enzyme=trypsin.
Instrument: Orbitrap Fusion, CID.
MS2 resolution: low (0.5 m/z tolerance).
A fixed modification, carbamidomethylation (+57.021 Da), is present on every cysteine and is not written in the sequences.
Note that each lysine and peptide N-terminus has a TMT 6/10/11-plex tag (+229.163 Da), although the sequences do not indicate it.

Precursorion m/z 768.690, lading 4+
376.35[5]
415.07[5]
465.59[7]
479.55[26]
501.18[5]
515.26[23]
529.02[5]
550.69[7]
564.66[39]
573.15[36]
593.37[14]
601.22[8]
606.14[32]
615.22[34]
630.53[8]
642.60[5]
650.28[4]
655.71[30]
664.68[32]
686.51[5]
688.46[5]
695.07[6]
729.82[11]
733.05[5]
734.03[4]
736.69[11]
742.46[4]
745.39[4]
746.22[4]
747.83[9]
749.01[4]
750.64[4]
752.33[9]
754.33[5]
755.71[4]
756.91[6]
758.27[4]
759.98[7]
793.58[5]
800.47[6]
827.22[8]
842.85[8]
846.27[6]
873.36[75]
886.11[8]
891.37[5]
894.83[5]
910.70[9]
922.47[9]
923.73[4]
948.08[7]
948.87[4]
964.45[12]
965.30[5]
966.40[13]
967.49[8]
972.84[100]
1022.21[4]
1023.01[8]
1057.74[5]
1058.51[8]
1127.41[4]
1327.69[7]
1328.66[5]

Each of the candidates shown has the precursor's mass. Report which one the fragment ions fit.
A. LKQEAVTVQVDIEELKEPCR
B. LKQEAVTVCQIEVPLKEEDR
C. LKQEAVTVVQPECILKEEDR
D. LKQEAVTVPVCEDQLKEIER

Choose D, LKQEAVTVPVCEDQLKEIER. Count the b and y ions that match: 16 for A, 17 for B, 17 for C and 23 for D.

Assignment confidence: 99%
Annotation: 972.84 y14++ | 873.36 y12++ | 564.66 b6++ | 573.15 y7++ | 615.22 b7++ | 664.68 b8++ | 479.55 b4++ | 515.26 b5++ | 922.47 y13++ | 910.70 y19+++ | 630.53 y8++ | 1023.01 y15++ | 1327.69 b8 | 1328.66 b8 isotope